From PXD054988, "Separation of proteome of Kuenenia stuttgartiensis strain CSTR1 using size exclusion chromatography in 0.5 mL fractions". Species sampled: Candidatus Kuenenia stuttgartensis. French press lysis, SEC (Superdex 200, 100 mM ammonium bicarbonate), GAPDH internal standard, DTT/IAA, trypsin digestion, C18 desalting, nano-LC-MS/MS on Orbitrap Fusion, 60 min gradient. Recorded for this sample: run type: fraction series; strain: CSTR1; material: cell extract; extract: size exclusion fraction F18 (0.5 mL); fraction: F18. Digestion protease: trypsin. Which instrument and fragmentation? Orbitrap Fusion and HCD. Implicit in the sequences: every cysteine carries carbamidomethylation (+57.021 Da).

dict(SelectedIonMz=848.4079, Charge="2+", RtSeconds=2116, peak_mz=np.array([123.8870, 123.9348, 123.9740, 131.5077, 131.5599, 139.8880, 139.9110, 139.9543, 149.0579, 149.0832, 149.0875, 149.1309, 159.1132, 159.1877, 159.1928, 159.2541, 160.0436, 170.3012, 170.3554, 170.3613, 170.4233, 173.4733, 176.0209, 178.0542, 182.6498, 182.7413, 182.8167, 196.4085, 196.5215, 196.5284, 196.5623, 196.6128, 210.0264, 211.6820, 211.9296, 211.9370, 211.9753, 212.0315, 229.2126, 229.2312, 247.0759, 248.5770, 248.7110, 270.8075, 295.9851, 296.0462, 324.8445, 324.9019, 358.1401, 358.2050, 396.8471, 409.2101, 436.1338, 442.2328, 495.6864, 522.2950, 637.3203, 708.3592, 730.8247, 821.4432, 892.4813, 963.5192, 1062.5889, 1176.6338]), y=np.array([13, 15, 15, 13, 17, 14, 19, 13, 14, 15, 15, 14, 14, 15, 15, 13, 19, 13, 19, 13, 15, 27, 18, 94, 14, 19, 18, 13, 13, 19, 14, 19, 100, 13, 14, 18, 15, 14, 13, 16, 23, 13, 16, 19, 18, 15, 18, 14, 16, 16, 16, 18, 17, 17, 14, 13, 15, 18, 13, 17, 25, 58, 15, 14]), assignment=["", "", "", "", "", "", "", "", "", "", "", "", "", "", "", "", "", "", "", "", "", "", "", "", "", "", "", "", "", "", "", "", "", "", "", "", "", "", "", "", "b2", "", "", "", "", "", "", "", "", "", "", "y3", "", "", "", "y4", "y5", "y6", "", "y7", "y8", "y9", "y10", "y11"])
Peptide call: MDICNVAALADIFDK (0.99)
PTMs: only the fixed ones | Molecular formula: C73H118N18O24S2 | Precursor mass error: +0.3 ppm | Explained intensity: 18% | Measured neutral mass: 1694.801 Da | Order not fixed by the main ion series: M1-D2, I3-C4, F13-K15